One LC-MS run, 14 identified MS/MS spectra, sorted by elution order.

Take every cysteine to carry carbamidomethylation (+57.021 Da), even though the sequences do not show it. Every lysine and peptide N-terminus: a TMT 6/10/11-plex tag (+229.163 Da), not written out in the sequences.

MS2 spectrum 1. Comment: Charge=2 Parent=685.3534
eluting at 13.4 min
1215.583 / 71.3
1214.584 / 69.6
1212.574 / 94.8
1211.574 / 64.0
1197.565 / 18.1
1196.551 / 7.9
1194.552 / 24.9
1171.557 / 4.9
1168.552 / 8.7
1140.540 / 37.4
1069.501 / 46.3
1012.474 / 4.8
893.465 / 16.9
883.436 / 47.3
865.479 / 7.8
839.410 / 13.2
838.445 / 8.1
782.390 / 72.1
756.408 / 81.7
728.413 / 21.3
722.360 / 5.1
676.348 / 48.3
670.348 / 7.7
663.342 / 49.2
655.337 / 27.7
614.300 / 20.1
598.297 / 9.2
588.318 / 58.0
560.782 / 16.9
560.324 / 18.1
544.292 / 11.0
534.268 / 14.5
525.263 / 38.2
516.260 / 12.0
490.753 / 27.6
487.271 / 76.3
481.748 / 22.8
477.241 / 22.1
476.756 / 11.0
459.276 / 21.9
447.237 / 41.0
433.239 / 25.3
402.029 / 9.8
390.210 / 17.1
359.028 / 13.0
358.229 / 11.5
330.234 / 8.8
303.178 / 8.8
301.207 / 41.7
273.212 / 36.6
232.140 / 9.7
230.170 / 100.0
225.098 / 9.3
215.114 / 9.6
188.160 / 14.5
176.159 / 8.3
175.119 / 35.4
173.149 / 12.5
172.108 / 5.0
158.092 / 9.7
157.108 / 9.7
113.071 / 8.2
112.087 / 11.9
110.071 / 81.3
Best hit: AGETPAHSSAGR
Confidence in the match: very high
Monoisotopic mass: 1368.6949 Da
Fragment ions: 230.170 whole tag, 756.408 b6, 110.071 imm H, 487.271 b3, 782.390 y8, 588.318 b4, 676.348 prec-H2O 2+, 883.436 y9, 1069.501 y11, 301.207 b1, 447.237 b7 2+, 525.263 b9-H2O 2+, 273.212 a1, 175.119 y1, 490.753 b8 2+, 481.748 b8-H2O 2+, 477.241 y5, 459.276 a3, 728.413 a6, 614.300 y6, 560.324 a4, 390.210 y4, 560.782 b10-H2O 2+, 893.465 b7, 534.268 b9 2+, 112.087 imm R-NH3, 358.229 b2, 158.092 y1-NH3, 157.108 y1-H2O, 232.140 y2, 215.114 y2-NH3, 225.098 int. HS, 598.297 b11 2+, 330.234 a2, 303.178 y3, 1012.474 y10

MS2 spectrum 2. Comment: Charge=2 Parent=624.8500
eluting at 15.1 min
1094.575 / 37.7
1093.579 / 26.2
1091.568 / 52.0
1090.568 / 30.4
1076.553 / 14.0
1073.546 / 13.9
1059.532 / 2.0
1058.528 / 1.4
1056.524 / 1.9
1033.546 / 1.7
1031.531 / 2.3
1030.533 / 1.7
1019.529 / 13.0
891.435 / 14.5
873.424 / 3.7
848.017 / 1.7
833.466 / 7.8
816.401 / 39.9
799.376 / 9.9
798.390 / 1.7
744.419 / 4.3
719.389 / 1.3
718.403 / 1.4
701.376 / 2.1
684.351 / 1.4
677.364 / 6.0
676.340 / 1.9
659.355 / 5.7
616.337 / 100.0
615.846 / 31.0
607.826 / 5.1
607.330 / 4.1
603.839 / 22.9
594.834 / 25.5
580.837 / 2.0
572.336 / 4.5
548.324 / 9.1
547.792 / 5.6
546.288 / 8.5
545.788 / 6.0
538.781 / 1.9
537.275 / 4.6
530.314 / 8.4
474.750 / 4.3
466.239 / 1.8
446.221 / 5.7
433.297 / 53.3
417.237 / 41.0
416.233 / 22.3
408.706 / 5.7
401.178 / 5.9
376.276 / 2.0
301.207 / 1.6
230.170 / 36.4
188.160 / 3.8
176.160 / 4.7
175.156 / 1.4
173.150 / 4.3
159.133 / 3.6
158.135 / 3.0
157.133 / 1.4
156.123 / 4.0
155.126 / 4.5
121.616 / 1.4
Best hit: ADREDGK
Confidence in the match: very high
Monoisotopic mass: 1247.6876 Da
Fragment ions: 616.337 prec-NH3 2+, 433.297 y2, 417.237 y5 2+, 816.401 b5, 230.170 whole tag, 615.846 prec-H2O 2+, 416.233 b2, 799.376 b5-NH3, 548.324 y3, 530.314 y3-H2O, 833.466 y5, 677.364 y4, 401.178 int. DRE, 659.355 y4-H2O, 408.706 b5 2+, 572.336 b3, 474.750 y6 2+, 873.424 b6, 701.376 b4, 376.276 y1, 466.239 y6-NH3 2+, 798.390 b5-H2O, 301.207 b1, 684.351 b4-NH3

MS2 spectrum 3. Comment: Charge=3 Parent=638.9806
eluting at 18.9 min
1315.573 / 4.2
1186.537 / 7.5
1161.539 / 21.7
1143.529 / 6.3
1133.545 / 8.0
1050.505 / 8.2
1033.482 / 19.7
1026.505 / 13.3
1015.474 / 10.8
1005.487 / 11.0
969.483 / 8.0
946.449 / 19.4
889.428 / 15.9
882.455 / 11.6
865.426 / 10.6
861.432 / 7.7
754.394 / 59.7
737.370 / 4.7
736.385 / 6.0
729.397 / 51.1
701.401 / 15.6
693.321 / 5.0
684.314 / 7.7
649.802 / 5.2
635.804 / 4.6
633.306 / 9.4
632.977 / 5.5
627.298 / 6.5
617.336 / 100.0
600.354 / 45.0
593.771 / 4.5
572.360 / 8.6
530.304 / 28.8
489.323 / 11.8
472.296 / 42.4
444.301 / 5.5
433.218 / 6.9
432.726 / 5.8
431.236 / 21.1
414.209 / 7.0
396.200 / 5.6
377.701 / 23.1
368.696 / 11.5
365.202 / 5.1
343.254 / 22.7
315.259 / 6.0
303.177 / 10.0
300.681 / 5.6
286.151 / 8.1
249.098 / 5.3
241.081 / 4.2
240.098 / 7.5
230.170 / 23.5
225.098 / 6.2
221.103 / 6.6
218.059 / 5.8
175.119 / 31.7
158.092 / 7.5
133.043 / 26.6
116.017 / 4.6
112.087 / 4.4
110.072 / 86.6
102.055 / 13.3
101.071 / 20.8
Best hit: LEQECGSQHSVQQR
Confidence in the match: very high
Monoisotopic mass: 1913.9217 Da
Fragment ions: 617.336 y5, 110.072 imm H, 754.394 y6, 729.397 b4, 600.354 b3, 472.296 b2, 175.119 y1, 530.304 y4, 133.043 imm C(cam), 230.170 whole tag, 377.701 y6 2+, 343.254 b1, 1161.539 b8, 431.236 y3, 101.071 imm Q, 1033.482 b7, 946.449 b6, 889.428 b5, 701.401 a4, 1026.505 y9, 102.055 imm E, 882.455 y7, 368.696 y6-H2O 2+, 1005.487 a7, 1015.474 b7-H2O, 865.426 y7-NH3, 303.177 y2, 633.306 prec-NH3 3+, 572.360 a3, 286.151 y2-NH3, 969.483 y8, 1133.545 a8, 684.314 b10-H2O 2+, 861.432 a5, 1186.537 y10, 158.092 y1-NH3, 414.209 y3-NH3, 433.218 y7-NH3 2+, 1143.529 b8-H2O, 225.098 int. HS, 315.259 a1, 736.385 y6-H2O, 218.059 int. CG, 432.726 y7-H2O 2+, 444.301 a2, 632.977 prec-H2O 3+, 649.802 b9 2+, 693.321 b10 2+, 737.370 y6-NH3, 593.771 y10 2+, 112.087 imm R-NH3, 1315.573 y11

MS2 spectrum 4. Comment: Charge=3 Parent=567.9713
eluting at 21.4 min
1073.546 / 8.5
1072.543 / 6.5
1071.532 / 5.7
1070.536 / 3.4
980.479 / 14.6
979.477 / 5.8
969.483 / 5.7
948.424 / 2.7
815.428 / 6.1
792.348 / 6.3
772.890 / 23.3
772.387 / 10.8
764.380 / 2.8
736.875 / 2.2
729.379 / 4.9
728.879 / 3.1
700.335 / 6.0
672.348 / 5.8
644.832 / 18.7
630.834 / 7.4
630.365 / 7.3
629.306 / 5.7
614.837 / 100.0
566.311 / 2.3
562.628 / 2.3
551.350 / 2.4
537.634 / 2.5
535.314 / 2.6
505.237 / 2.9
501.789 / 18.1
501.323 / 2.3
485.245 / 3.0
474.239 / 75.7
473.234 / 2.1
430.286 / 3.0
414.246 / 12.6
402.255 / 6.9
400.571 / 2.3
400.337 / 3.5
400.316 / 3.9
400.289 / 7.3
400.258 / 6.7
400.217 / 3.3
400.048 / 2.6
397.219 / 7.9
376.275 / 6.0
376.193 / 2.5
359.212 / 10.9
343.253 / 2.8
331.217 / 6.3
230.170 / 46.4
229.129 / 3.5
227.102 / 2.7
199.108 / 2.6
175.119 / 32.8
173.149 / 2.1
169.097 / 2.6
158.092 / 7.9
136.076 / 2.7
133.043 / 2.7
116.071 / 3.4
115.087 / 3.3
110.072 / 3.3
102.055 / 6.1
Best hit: EDPECAKPAAR
Confidence in the match: very high
Monoisotopic mass: 1700.8921 Da
Fragment ions: 614.837 y9 2+, 474.239 b2, 230.170 whole tag, 175.119 y1, 644.832 b7 2+, 501.789 y7 2+, 414.246 y4, 359.212 b1, 397.219 y4-NH3, 158.092 y1-NH3, 331.217 a1, 102.055 imm E, 815.428 int. PECAK, 700.335 b4, 672.348 y10 2+, 729.379 b9 2+ M+1, 229.129 y2-NH3, 728.879 b9 2+, 133.043 imm C(cam), 227.102 int. PE, 169.097 int. PA, 199.108 int. PE-CO, 566.311 y8 2+
Probable co-eluting peptide: LSAEENSR, charge 2, m/z 567.80; its peaks: 376.193 y3, 430.286 b2, 501.323 b3, 505.237 y4, 630.365 b4, 792.348 y7

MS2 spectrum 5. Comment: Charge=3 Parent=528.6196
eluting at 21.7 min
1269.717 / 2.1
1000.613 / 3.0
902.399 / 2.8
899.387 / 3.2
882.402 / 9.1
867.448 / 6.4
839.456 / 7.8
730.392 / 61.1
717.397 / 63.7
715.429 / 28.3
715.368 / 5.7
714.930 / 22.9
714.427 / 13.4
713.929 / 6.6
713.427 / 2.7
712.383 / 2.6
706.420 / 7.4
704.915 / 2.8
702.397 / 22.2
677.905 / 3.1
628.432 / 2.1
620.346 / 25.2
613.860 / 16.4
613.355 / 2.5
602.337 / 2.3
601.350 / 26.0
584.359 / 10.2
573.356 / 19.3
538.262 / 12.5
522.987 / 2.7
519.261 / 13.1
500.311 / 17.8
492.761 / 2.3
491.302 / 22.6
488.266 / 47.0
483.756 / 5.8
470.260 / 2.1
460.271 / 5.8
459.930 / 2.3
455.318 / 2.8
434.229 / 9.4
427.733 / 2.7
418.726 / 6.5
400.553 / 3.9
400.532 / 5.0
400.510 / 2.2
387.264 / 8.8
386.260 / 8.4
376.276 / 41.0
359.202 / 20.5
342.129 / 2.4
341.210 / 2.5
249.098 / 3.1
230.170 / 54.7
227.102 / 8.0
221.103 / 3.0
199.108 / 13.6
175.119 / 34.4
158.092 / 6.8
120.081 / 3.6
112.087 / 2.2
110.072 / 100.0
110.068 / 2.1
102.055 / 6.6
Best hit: SGNIEHPEDK
Confidence in the match: very high
Monoisotopic mass: 1582.8357 Da
Fragment ions: 110.072 imm H, 717.397 y4, 730.392 b5, 230.170 whole tag, 488.266 b3, 376.276 y1, 601.350 b4, 620.346 y3, 491.302 y2, 702.397 a5, 359.202 y4 2+, 573.356 a4, 199.108 int. PE-CO, 434.229 b6 2+, 227.102 int. PE, 839.456 a6, 102.055 imm E, 418.726 y5-H2O 2+, 867.448 b6, 460.271 a3, 427.733 y5 2+, 712.383 b5-H2O, 342.129 int. PED, 602.337 y3-H2O, 470.260 b3-H2O

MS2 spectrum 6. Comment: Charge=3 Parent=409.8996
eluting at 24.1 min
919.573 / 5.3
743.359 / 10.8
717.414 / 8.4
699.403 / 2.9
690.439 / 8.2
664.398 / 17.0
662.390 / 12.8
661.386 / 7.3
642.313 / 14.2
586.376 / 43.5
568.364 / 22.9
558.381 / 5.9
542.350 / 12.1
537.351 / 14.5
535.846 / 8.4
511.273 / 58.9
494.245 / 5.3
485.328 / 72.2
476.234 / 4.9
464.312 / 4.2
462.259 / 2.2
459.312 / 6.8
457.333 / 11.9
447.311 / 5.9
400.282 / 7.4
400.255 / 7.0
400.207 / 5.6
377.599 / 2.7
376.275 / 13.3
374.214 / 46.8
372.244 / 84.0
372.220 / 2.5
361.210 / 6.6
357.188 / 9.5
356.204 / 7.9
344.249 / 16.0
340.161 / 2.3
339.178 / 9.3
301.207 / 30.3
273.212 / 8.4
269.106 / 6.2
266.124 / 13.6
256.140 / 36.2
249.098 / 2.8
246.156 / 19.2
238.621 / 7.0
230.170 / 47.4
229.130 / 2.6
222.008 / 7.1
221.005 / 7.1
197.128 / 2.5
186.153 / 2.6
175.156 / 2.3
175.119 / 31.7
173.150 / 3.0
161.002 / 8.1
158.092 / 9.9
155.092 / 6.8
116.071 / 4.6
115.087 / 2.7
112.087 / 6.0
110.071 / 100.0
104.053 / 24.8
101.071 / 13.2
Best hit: AALTMHQAR
Confidence in the match: very high
Monoisotopic mass: 1226.6757 Da
Fragment ions: 110.071 imm H, 372.244 b2, 485.328 b3, 511.273 y4, 230.170 whole tag, 374.214 y3, 586.376 b4, 256.140 y4 2+, 175.119 y1, 301.207 b1, 104.053 imm M, 568.364 b4-H2O, 246.156 y2, 344.249 a2, 642.313 y5, 266.124 int. HQ, 101.071 imm Q, 457.333 a3, 743.359 y6, 158.092 y1-NH3, 357.188 y3-NH3, 717.414 b5, 273.212 a1, 356.204 y3-H2O, 269.106 int. MH, 112.087 imm R-NH3, 558.381 a4, 494.245 y4-NH3, 699.403 b5-H2O, 229.130 y2-NH3

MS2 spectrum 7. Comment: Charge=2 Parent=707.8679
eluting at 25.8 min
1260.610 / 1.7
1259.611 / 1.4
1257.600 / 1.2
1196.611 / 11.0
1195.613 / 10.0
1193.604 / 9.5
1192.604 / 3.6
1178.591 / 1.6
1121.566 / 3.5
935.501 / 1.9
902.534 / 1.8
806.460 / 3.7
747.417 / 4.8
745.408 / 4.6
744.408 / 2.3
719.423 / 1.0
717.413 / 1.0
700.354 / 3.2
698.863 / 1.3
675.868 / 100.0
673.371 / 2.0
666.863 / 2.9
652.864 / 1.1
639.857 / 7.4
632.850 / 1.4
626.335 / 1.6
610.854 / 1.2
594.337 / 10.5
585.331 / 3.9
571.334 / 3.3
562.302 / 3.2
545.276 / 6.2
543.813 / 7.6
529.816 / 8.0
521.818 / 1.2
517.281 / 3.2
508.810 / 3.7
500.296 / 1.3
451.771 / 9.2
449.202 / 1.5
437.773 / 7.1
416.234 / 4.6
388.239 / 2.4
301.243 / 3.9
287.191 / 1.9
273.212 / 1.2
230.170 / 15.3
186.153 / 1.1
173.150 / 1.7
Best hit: GEEKPSM[Oxidation]Y
Confidence in the match: high
Monoisotopic mass: 1413.7216 Da
Fragment ions: 675.868 prec-CH4SO 2+, 230.170 whole tag, 451.771 b4 2+, 543.813 b6 2+, 545.276 b3, 416.234 b2, 806.460 y5-CH4SO, 517.281 a3, 388.239 a2, 935.501 y6-CH4SO, 287.191 b1, 902.534 b4, 449.202 y4-CH4SO, 698.863 prec-H2O 2+, 500.296 b5 2+

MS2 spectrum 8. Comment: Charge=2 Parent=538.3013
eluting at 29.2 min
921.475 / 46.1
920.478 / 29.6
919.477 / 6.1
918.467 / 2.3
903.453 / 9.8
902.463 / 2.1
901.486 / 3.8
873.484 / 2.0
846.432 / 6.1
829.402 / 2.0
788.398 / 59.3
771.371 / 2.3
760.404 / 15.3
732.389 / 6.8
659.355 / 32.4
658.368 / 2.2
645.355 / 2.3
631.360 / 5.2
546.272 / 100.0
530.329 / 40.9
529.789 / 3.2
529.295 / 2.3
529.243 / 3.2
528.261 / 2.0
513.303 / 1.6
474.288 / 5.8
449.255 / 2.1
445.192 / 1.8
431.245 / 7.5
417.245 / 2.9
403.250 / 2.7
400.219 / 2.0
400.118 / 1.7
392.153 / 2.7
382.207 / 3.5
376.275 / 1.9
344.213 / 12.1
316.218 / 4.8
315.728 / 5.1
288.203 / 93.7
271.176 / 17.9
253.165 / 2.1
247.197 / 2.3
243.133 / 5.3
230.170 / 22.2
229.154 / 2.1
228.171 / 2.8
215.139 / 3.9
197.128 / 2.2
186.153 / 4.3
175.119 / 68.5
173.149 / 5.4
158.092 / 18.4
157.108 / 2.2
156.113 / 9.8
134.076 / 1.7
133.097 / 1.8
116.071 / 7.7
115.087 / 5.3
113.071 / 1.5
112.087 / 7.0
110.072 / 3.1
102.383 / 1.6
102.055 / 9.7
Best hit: NSDIELR
Confidence in the match: very high
Monoisotopic mass: 1074.5872 Da
Fragment ions: 546.272 b3, 288.203 y2, 175.119 y1, 788.398 b5, 530.329 y4, 659.355 b4, 230.170 whole tag, 158.092 y1-NH3, 271.176 y2-NH3, 760.404 a5, 344.213 b1, 102.055 imm E, 431.245 b2, 112.087 imm R-NH3, 732.389 y6, 243.133 int. IE, 631.360 a4, 316.218 a1, 215.139 int. IE-CO, 901.486 b6, 529.789 prec-NH3 2+, 529.243 b3-NH3, 417.245 y3, 403.250 a2, 529.295 prec-H2O 2+, 771.371 b5-NH3, 645.355 y5, 157.108 y1-H2O, 528.261 b3-H2O, 400.219 y3-NH3, 873.484 a6, 445.192 int. SDIE, 513.303 y4-NH3

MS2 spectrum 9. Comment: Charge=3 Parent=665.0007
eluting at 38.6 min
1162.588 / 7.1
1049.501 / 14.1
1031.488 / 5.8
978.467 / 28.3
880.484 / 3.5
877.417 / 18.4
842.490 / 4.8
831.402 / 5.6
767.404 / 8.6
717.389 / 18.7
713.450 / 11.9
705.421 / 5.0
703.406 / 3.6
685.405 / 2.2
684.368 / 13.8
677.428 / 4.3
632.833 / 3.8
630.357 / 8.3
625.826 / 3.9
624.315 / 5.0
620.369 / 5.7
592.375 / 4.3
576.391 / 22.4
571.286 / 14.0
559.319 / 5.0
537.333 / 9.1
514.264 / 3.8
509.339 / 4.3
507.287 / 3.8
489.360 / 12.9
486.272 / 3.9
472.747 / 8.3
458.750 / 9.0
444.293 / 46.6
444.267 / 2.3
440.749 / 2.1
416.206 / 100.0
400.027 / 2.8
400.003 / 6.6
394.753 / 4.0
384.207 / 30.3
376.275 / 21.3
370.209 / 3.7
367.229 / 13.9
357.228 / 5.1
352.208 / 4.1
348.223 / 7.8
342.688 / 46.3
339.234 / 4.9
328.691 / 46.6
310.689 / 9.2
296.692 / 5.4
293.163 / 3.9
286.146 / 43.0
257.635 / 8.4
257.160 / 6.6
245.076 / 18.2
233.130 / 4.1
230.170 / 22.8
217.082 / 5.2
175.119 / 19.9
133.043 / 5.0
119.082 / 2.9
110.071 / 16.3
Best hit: HM[Oxidation]GLM[Oxidation]LATCSADGIVR
Confidence in the match: very high
Monoisotopic mass: 1991.9794 Da
Fragment ions: 416.206 b5 2+, 444.293 y4, 342.688 b4 2+, 286.146 b3 2+, 978.467 y9, 230.170 whole tag, 175.119 y1, 717.389 y7, 877.417 y8, 110.071 imm H, 1049.501 y10, 571.286 b3, 367.229 b1, 684.368 b4, 767.404 b5-CH4SO, 257.635 b2 2+, 630.357 y6, 472.747 b6 2+, 1162.588 y11, 257.160 y2-NH3, 1031.488 y10-H2O, 620.369 b4-CH4SO, 831.402 b5, 559.319 y5, 133.043 imm C(cam), 339.234 a1, 486.272 a2, 507.287 b3-CH4SO, 514.264 b2, 880.484 b6-CH4SO

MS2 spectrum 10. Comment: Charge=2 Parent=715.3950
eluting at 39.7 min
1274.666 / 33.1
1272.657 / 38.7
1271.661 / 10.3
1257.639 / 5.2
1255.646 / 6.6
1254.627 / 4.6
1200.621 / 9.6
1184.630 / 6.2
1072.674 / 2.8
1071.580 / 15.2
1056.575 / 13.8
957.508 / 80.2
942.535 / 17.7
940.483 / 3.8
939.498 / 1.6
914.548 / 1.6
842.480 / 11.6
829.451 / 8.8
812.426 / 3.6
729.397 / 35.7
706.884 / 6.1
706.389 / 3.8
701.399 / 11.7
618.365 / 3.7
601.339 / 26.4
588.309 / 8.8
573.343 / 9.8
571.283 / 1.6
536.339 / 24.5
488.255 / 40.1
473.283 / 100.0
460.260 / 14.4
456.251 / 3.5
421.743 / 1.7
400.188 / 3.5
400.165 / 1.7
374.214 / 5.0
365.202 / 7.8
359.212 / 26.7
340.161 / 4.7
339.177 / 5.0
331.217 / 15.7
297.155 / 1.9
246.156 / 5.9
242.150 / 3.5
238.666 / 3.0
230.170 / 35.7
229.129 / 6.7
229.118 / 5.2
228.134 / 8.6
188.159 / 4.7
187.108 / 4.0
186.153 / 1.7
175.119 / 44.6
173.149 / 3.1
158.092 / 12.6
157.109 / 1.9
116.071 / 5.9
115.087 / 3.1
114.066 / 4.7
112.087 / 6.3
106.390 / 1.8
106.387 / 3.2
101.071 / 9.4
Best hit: EEIQLDVQAR
Confidence in the match: very high
Monoisotopic mass: 1428.7775 Da
Fragment ions: 473.283 y4, 957.508 b6, 175.119 y1, 488.255 b2, 230.170 whole tag, 729.397 b4, 359.212 b1, 601.339 b3, 942.535 y8, 331.217 a1, 1071.580 y9, 460.260 a2, 1056.575 b7, 158.092 y1-NH3, 701.399 y6, 842.480 b5, 573.343 a3, 101.071 imm Q, 829.451 y7, 588.309 y5, 228.134 int. VQ, 229.129 y2-NH3, 112.087 imm R-NH3, 1184.630 b8, 706.884 prec-NH3 2+, 246.156 y2, 229.118 int. LD, 374.214 y3, 706.389 prec-H2O 2+, 940.483 b6-NH3, 812.426 y7-NH3, 242.150 int. IQ, 456.251 y4-NH3, 157.109 y1-H2O, 571.283 y5-NH3, 939.498 b6-H2O

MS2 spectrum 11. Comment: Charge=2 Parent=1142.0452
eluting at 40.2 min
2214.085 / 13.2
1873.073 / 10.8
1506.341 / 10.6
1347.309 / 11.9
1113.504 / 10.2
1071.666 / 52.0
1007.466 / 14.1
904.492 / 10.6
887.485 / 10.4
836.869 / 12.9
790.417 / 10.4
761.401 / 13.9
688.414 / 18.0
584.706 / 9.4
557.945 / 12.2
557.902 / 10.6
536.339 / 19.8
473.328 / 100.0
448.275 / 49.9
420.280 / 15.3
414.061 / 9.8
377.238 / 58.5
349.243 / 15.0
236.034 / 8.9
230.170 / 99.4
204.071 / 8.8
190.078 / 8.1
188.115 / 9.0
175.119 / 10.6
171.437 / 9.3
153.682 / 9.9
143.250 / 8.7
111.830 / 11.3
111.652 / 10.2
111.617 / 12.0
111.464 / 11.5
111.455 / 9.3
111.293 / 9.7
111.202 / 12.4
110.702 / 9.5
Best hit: FAPSEMDNEETDNTPK
Confidence in the match: high
Monoisotopic mass: 2282.0778 Da
Fragment ions: 473.328 y2, 230.170 whole tag, 377.238 b1, 448.275 b2, 688.414 y4, 420.280 a2, 349.243 a1, 1007.466 b7, 761.401 b5, 904.492 y6

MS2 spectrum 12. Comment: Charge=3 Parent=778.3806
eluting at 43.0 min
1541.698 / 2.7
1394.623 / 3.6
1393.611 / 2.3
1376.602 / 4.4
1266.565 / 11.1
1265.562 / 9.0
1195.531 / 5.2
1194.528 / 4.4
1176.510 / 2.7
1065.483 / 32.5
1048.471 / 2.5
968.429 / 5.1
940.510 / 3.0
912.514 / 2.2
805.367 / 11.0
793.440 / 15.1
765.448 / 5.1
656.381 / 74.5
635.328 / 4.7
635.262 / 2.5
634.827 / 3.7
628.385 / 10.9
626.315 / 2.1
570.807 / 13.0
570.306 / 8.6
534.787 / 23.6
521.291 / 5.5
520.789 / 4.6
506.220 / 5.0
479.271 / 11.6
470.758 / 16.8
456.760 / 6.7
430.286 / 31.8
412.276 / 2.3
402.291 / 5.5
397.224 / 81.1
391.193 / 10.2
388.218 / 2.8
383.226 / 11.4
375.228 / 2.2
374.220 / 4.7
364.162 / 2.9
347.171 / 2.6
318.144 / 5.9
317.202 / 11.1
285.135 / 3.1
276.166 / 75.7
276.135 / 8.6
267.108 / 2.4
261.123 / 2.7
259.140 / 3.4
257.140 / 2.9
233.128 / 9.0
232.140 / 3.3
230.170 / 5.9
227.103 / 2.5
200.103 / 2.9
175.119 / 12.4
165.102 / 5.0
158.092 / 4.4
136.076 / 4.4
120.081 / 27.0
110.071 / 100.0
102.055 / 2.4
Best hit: SLPEHFQAEPYGLEDDTR
Confidence in the match: very high
Monoisotopic mass: 2332.1174 Da
Fragment ions: 110.071 imm H, 397.224 b5 2+, 276.166 y2, 656.381 b4, 1065.483 y9, 430.286 b2, 120.081 imm F, 534.787 b7 2+, 470.758 b6 2+, 793.440 b5, 175.119 y1, 1266.565 y11 M+1, 317.202 b1, 805.367 y7, 628.385 a4, 391.193 y3, 1265.562 y11, 233.128 int. PY-CO, 570.306 b8 2+, 276.135 int. FQ, 230.170 whole tag, 318.144 int. PYG, 402.291 a2, 1195.531 y10 M+1, 765.448 a5, 968.429 y8, 506.220 y4, 635.328 b9 2+ M+1, 158.092 y1-NH3, 1194.528 y10, 136.076 imm Y, 1376.602 y12-NH3, 634.827 b9 2+, 1394.623 y12 M+1, 259.140 y2-NH3, 285.135 int. HF, 940.510 b6, 257.140 int. HF-CO, 200.103 int. QA, 364.162 int. PEH, 388.218 b5-H2O 2+, 261.123 int. PY, 1176.510 y10-H2O, 347.171 int. FQA, 635.262 y5, 227.103 int. PE, 267.108 int. EH, 102.055 imm E, 412.276 b2-H2O, 1393.611 y12, 912.514 a6, 626.315 b9-NH3 2+

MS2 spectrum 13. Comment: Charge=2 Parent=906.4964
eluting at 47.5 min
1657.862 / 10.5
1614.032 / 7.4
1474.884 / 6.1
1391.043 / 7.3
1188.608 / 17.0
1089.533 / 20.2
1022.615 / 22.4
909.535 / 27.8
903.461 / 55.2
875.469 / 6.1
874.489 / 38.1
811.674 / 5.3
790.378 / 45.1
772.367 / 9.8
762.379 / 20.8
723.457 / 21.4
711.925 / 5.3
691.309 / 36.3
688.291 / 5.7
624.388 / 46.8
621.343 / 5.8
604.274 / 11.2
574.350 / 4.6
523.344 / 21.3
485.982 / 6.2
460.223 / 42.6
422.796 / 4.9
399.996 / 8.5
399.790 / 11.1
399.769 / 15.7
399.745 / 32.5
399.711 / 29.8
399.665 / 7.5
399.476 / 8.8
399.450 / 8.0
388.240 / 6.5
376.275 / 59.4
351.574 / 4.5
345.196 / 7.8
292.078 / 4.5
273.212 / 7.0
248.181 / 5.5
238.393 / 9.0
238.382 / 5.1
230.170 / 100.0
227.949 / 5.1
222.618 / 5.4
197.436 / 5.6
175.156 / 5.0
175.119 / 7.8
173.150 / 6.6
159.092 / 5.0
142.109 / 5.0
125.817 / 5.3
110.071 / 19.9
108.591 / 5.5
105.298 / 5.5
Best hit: DDGSSVIWVTFK
Confidence in the match: high
Monoisotopic mass: 1810.9871 Da
Fragment ions: 230.170 whole tag, 376.275 y1, 903.461 b7, 624.388 y3, 790.378 b6, 460.223 b2, 691.309 b5, 909.535 y5, 1022.615 y6, 723.457 y4, 523.344 y2, 762.379 a6, 1089.533 b8, 1188.608 b9, 604.274 b4, 772.367 b6-H2O, 345.196 b1, 875.469 a7, 159.092 imm W

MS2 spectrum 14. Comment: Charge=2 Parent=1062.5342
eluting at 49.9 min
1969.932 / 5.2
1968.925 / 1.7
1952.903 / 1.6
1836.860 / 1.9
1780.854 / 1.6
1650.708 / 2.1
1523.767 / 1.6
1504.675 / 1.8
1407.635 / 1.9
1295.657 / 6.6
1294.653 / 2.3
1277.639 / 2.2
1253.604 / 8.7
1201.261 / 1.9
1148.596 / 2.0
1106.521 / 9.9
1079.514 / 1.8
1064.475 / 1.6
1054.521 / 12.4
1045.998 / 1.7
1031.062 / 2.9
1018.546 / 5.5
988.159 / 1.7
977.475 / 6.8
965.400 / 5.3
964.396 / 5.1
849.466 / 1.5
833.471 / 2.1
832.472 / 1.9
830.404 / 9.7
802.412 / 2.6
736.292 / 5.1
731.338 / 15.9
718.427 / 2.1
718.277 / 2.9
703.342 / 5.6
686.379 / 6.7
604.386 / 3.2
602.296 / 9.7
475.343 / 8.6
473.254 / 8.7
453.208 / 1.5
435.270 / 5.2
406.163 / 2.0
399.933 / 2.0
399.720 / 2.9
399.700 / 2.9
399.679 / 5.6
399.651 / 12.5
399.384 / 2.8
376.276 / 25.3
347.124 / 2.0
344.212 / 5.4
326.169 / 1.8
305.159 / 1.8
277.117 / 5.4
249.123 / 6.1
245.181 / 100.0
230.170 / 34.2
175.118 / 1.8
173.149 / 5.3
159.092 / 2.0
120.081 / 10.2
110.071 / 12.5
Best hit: NEEEVFEWNNEVK
Confidence in the match: very high
Monoisotopic mass: 2123.0577 Da
Fragment ions: 230.170 whole tag, 376.276 y1, 731.338 b4, 120.081 imm F, 1106.521 b7, 830.404 b5, 602.296 b3, 473.254 b2, 475.343 y2, 977.475 b6, 703.342 a4, 1018.546 y6, 344.212 b1, 604.386 y3, 802.412 a5, 1294.653 y8, 1277.639 y8-NH3, 718.427 y4, 159.092 imm W, 832.472 y5, 1780.854 y12

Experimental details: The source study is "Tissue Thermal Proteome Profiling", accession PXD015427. The sample analysed here came from Rattus norvegicus. Thermal proteome profiling is applied to tissues from animals dosed with the histone deacetylase inhibitor panobinostat, and to whole blood, to map proteome-wide thermal stability and organ-specific target and off-target engagement. Samples heated across a temperature range are multiplexed with TMT10 labels, so each run holds several temperature points. Proteolysis was carried out with trypsin. The instrument was Q Exactive, and the fragmentation method was HCD.